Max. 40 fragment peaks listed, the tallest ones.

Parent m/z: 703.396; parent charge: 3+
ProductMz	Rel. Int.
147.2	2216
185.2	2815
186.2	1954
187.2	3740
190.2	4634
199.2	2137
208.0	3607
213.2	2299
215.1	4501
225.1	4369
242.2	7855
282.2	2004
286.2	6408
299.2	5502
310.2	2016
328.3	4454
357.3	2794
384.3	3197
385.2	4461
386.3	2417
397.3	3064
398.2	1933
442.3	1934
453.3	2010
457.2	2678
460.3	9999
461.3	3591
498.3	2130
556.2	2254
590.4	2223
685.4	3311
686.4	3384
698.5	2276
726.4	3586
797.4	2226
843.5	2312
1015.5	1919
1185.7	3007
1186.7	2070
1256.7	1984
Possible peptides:
1. LQGIDVLLAGIATHFVPSEK	90%
PTMs: none; Chemical formula: C97H158N24O28; Matched intensity: 42%; Backbone bonds with an ion: 9 of 19; Order not fixed by the main ion series: L1-Q2, I4-L7, G10-I11, A12-T13, H14-V16, P17-E19
Annotation: 460.3 y4; 242.2 b2; 299.2 b3; 225.1 b2-NH3; 461.3 y4+i; 685.4 y13(2+); 384.3 a4; 1185.7 y11; 843.5 y7; 147.2 y1; 1186.7 y11+i; 282.2 b3-NH3; 1256.7 y12; 442.3 y4-H2O; 1015.5 y9

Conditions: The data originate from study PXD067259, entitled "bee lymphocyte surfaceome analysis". Sample organism: Apis mellifera. Sample details: material: hemocytes; extract: cell-surface tryptic shaving peptides. The enzyme used for digestion was trypsin. Mass spectrometer Orbitrap Exploris 240, fragmentation HCD. MS2 resolution: low (0.5 m/z tolerance).